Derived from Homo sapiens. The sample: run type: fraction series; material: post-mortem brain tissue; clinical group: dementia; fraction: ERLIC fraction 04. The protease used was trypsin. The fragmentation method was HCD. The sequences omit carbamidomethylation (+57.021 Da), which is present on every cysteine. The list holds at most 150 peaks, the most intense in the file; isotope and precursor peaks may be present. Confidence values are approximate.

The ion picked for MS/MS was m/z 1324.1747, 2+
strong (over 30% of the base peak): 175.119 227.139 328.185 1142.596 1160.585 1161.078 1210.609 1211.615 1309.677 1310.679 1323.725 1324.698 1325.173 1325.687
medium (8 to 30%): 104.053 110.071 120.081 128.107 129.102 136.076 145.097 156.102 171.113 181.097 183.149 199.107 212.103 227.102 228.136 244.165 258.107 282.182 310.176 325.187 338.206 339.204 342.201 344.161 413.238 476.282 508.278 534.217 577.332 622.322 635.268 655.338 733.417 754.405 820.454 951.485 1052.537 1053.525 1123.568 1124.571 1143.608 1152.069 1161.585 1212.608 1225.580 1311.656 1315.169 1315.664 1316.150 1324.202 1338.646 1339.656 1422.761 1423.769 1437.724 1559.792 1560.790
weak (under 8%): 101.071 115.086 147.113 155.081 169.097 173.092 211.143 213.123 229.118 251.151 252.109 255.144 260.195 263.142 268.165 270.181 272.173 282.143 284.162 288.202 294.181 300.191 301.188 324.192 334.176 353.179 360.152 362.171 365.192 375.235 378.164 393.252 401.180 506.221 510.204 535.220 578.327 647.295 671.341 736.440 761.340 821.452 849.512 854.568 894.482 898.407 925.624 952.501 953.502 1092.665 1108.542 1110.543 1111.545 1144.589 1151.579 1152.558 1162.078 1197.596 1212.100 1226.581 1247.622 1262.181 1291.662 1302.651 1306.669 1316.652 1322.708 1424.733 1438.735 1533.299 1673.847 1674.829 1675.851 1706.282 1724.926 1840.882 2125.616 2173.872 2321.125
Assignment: (ac)-LATPTYGDLNHLVSATMSGVTTSLR (confidence 99%)
Mods: acetylation on the N-terminus
Mass error: +1.0 ppm
Intensity explained: 52%
Cleavages seen: 17 of 24
Source protein: Tubulin beta-3 chain (TUBB3, Q13509)
Protein's organism: Homo sapiens
Observed mass: 2646.335 Da
Residues whose order the peaks leave open: P4-L9, N10-H11, G19-V20
Matched peaks: y(12) 1210.609; b(2) 227.139; y(12) M+1 1211.615; y(22)²⁺ M+1 1161.078; y(13) M+1 1310.679; y(13) 1309.677; y(1) 175.119; b(3) 328.185; y(22)²⁺ 1160.585; y(14) 1422.761; y(10) 1052.537; y(22)²⁺ M+2 1161.585; b(1) 156.102; internal-PTYGD 534.217; y(5) 577.332; y(14) M+1 1423.769; y(12) M+2 1212.608; internal-TP 199.107; y(8) 820.454; Imm-H 110.071; p-NH3²⁺ 1315.664; internal-TP-H2O 181.097; y(11) 1123.568; Imm-Y 136.076; y(9) 951.485; y(22)-NH3²⁺ 1152.069; b(3)-H2O 310.176; y(13)²⁺ 655.338; b(11) 1225.580; internal-TP-CO 171.113; y(11) M+1 1124.571; internal-LN 228.136; b(5)-H2O 508.278; internal-AT-CO 145.097; b(13) 1437.724; y(7) 733.417; Imm-M 104.053; a(1) 128.107; internal-PTY-H2O 344.161; y(4) 476.282; p-H2O²⁺ 1315.169; internal-NH 252.109; y(8) M+1 821.452; internal-AT 173.092; internal-PTYGD M+1 535.220; b(11) M+1 1226.581; y(13)-H2O 1291.662; y(22)-H2O²⁺ 1151.579; internal-LNH 365.192; a(3) 300.191; b(13) M+1 1438.735; y(2) 288.202; b(6)-H2O 671.341; y(16) 1673.847; y(3) 375.235; y(22)²⁺ M+3 1162.078; internal-HL 251.151; internal-PTY 362.171; internal-AT-H2O 155.081; internal-DL 229.118